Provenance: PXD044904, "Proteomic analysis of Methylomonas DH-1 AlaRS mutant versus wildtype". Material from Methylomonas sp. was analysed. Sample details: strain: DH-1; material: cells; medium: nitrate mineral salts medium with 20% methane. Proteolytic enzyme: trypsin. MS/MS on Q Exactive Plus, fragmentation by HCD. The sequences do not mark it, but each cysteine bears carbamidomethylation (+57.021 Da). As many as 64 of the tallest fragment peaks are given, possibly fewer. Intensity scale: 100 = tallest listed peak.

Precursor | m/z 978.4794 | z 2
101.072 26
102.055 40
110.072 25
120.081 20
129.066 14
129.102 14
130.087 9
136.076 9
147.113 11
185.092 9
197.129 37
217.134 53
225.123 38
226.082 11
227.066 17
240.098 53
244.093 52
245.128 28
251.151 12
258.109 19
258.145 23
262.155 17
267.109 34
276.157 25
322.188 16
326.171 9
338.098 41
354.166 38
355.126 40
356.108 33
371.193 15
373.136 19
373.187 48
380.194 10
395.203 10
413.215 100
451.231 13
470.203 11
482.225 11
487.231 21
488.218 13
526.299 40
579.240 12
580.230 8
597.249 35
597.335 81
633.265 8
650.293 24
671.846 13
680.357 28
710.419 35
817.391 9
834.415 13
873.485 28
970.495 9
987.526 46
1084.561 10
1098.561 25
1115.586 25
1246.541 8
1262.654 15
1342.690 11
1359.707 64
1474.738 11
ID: (-17.03)-QLEQDPFQNYIALHEK
Confidence in the match: 99%
Molecular formula: C89H130N22O28
Theoretical neutral mass: 1954.9425 Da
Intensity explained: 88%
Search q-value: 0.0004
Protein match: 30S ribosomal protein S1 (rpsA, A0A177NPM5)
Location: 435-450
Stretches of unproven order: Q1-L2
Fragment assignments:
  101.072 imm Q
  102.055 imm E
  110.072 imm H
  120.081 imm F
  129.102 y1-H2O+
  130.087 y1-NH3+
  136.076 imm Y
  147.113 y1+
  197.129 a2+
  217.134 internal PF-CO
  225.123 b2+
  240.098 internal EQ-H2O
  244.093 internal QD
  245.128 internal PF
  251.151 internal LH
  258.109 internal EQ
  258.145 y2-H2O+
  267.109 internal HE
  276.157 y2+
  322.188 internal ALH
  326.171 a3+
  354.166 b3+
  355.126 internal EQD-H2O
  371.193 internal LEQ
  373.136 internal EQD
  373.187 internal PFQ
  380.194 internal LHE
  395.203 y3-H2O+
  413.215 y3+
  451.231 internal ALHE
  482.225 b4+
  487.231 internal PFQN
  488.218 internal QDPF
  526.299 y4+
  579.240 b5-H2O+
  580.230 b5-NH3+
  597.249 b5+
  597.335 y5+
  650.293 internal PFQNY
  671.846 y11-NH3++
  680.357 y11++
  710.419 y6+
  873.485 y7+
  970.495 y8-NH3+
  987.526 y8+
  1098.561 y9-NH3+
  1115.586 y9+
  1246.541 b10+
  1262.654 y10+
  1342.690 y11-NH3+
  1359.707 y11+
  1474.738 y12+